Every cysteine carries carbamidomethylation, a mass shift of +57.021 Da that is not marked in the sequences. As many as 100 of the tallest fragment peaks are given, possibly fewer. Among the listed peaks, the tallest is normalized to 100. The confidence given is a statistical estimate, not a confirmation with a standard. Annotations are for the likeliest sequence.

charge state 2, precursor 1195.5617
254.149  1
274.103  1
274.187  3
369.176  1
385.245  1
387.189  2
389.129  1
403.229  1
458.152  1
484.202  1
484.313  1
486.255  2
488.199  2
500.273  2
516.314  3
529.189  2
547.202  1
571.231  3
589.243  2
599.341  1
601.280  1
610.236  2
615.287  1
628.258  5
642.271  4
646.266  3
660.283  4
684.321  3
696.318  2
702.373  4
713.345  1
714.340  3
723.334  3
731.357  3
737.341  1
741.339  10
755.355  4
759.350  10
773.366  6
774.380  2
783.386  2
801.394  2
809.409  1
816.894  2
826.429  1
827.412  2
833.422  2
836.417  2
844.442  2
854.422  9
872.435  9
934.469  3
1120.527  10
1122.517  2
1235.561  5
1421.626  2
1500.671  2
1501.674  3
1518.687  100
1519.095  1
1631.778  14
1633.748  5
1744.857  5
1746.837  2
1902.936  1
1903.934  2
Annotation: 274.103 (ASD internal), 274.187 (y2), 385.245 (GTLL internal), 387.189 (DGTL internal), 389.129 (ASDD internal), 403.229 (y3), 488.199 (b5), 516.314 (y4), 628.258 (b7-H2O), 646.266 (b7), 702.373 (y6), 731.357 (a8), 741.339 (b8-H2O), 759.350 (b8), 833.422 (y7), 844.442 (a9), 854.422 (b9-H2O), 872.435 (b9), 934.469 (y8), 1120.527 (y10), 1235.561 (y11), 1421.626 (y12), 1500.671 (y13-H2O), 1501.674 (y13-NH3), 1518.687 (y13), 1631.778 (y14), 1744.857 (y15), 1902.936 (y17), 1903.934 (y17 13C)
Candidate sequences:
* VASDDGTLLPWDGETMGELEVR, confident
Molecular formula: C102H160N26O38S
Monoisotopic mass: 2389.1108 Da
Cleavages seen: 13 of 21
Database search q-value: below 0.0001
Source protein: Medium-chain fatty acid--CoA ligase (alkK, Q1CYM5)
Taxon: Myxococcus xanthus
Observed mass: 2389.109 Da
Order taken from the database: V1-D5, G6-T7, G13-E14, G17-E18, V21-R22

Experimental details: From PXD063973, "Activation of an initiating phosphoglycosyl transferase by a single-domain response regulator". This one is from Myxococcus xanthus DK 1622. The study asks how the phosphorylated single-domain response regulator EpsW activates exopolysaccharide biosynthesis in Myxococcus xanthus. It compares whole-cell proteomes of an epsW deletion mutant and wild type, and uses MiniTurbo proximity labelling (mTurbo-EpsW versus an sfGFP-mTurbo control) in wild type, difE and difD difG mutant backgrounds to find EpsW interaction partners. Recorded for this sample: strain: DK1622 background; material: cells. For digestion, trypsin was used. The mass spectrometer used was Orbitrap Exploris 480, with HCD as the fragmentation method.